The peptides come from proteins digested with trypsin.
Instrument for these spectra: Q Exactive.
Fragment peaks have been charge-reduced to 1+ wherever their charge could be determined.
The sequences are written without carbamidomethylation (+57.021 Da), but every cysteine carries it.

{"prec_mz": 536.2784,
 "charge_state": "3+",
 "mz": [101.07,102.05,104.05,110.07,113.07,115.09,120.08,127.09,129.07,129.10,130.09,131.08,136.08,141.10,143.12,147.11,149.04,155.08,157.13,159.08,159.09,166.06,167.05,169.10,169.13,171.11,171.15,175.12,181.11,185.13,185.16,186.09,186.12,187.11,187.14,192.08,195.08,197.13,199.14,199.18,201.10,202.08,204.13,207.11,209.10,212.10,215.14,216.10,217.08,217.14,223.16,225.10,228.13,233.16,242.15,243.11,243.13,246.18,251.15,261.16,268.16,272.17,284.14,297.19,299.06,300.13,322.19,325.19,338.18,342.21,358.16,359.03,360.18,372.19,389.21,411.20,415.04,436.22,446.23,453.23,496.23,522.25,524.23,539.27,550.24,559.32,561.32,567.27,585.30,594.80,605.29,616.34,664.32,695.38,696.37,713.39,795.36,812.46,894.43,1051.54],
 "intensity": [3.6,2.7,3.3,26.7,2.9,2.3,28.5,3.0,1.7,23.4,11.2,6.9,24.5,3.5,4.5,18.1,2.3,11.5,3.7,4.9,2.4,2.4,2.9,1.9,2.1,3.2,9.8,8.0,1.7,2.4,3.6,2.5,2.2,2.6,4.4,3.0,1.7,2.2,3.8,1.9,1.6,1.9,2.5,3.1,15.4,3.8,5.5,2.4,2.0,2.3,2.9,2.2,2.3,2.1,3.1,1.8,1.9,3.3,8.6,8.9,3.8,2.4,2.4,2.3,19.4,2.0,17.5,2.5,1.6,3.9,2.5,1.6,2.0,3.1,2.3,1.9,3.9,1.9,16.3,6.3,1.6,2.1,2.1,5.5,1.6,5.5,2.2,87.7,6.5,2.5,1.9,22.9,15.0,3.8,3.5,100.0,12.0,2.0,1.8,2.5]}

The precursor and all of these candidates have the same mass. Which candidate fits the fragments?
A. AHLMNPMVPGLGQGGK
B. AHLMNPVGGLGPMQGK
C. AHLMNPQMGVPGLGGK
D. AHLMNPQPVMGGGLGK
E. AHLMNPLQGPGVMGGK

A

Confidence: secure, 99%
Identified fragments: Q immonium = 101.07, M immonium = 104.05, H immonium = 110.07, int(PG-CO) = 127.09, y1-H2O = 129.10, y1-NH3 = 130.09, y3^2+ = 131.08, int(GL-CO) = 143.12, y1 = 147.11, int(PG) = 155.08, int(VP-CO) = 169.13, int(GL) = 171.11, a2 = 181.11, int(GQ) = 186.09, y2-H2O = 186.12, y2-NH3 = 187.11, int(VP) = 197.13, y2 = 204.13, b2 = 209.10, int(NP) = 212.10, int(HL-CO) = 223.16, int(GLG) = 228.13, int(GQG) = 243.11, int(HL) = 251.15, y3 = 261.16, int(PGL) = 268.16, b5^2+ = 284.14, int(GQGG) = 300.13, b3 = 322.19, int(PGLG) = 325.19, y4-NH3 = 372.19, y4 = 389.21, y5 = 446.23, b4 = 453.23, int(HLMN) = 496.23, a5 = 539.27, b5-NH3 = 550.24, y6 = 559.32, b5 = 567.27, y7 = 616.34, b6 = 664.32, y8-NH3 = 696.37, y8 = 713.39, b7 = 795.36, y9 = 812.46, b8 = 894.43